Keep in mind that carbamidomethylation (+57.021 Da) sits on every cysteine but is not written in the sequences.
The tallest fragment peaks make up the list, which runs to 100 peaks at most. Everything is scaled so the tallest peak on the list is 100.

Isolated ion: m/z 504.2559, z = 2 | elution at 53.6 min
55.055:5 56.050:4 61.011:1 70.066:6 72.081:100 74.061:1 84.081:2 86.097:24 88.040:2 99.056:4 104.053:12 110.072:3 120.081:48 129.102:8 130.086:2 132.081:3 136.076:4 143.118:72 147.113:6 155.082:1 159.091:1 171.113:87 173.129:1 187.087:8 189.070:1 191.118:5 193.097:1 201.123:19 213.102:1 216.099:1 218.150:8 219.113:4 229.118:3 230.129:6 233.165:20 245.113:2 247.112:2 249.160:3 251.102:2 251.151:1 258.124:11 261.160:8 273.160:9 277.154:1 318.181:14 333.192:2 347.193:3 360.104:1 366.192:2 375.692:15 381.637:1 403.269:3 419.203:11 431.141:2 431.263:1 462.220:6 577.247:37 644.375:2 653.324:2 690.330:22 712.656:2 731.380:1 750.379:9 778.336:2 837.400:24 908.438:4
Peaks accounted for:
  72.081 immonium V
  84.081 immonium K-NH3
  86.097 immonium L/I
  88.040 immonium D
  120.081 immonium F
  129.102 y1-H2O
  130.086 y1-NH3
  143.118 a2
  147.113 y1
  171.113 b2
  191.118 int AF-CO
  201.123 y2-NH3
  218.150 y2
  219.113 int AF
  229.118 int ID
  233.165 int FI-CO
  261.160 int FI
  318.181 b3
  347.193 y3
  360.104 int DDE
  403.269 a4
  419.203 y7++
  431.141 int DDEA
  431.263 b4
  462.220 y4
  577.247 y5
  690.330 y6
  837.400 y7
  908.438 y8
Likeliest peptide: VAFIDDEAK
P(correct): 0.99
Mods: none
Theoretical neutral mass: 1006.4971 Da
Intensity explained: 80%
Cleavages seen: 8 of 8
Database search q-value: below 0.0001
Source protein: Fatty acid synthase subunit alpha, fungi type (CNAG_02100, J9VSX5)
Location: 1056-1064
Organism: Cryptococcus neoformans
Precursor neutral mass: 1006.497 Da

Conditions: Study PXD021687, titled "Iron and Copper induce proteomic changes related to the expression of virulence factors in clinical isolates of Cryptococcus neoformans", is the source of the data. The biological material was derived from Cryptococcus neoformans VNI. Conditions of this sample: strain: clinical isolate 2807 (VNI); material: cytoplasmic protein extract of yeast cells; medium: minimal medium. Peptides were produced with trypsin as the protease. Source instrument: Q Exactive HF.